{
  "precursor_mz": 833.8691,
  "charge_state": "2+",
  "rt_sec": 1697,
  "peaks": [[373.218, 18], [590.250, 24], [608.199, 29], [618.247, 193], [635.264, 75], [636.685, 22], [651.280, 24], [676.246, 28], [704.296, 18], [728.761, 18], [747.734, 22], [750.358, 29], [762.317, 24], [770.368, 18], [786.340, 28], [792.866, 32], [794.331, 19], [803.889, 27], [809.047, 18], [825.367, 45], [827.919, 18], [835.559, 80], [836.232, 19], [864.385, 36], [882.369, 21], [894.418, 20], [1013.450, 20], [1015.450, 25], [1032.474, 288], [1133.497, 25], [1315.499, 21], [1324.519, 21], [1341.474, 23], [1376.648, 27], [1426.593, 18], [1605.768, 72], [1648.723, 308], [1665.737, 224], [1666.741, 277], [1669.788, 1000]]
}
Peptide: QLM[Dioxidation]ETPANEM[Oxidation]TPTR
Match confidence: 0.40
Measured neutral mass: 1665.724 Da
Peak labels: 373.218 [y3] | 864.385 [y7] | 1032.474 [y9] | 635.264 [b5] | 1015.450 [y9-NH3] | 704.296 [y12-H2O^2+] | 618.247 [b5-NH3] | 1666.741 [p]

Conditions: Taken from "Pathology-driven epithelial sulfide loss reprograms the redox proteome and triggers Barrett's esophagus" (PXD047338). The biological material was derived from Homo sapiens. Sample conditions: material: esophageal biopsy. Protein cleavage by trypsin. Instrument of acquisition: timsTOF Pro 2.